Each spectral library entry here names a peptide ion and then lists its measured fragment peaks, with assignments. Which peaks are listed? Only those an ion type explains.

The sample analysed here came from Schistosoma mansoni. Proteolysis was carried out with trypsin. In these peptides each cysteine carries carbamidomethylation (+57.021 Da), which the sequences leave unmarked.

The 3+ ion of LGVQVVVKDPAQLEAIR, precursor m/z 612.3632
171.112 [7%] <b2>
171.149 [6%] <internal-VV-CO>
175.119 [9%] <y1>
199.144 [5%] <internal-VV>
228.133 [12%] <internal-VQ>
228.169 [4%] <internal-VK>
270.180 [4%] <b3>
285.155 [8%] <internal-GVQ>
327.202 [5%] <internal-VQV>
343.197 [4%] <internal-VKD>
359.240 [7%] <y3>
371.191 [4%] <internal-QLE>
384.223 [5%] <internal-GVQV>
398.238 [4%] <b4>
442.268 [4%] <internal-VVKD>
488.282 [10%] <y4>
601.366 [14%] <y5>
712.399 [5%] <y6-NH3>
729.424 [12%] <y6>
800.461 [8%] <y7>
880.487 [5%] <y8-NH3>
897.512 [100%] <y8>
1012.538 [27%] <y9>
1140.638 [29%] <y10>
1239.707 [9%] <y11>
1338.776 [6%] <y12>
Probability: 0.99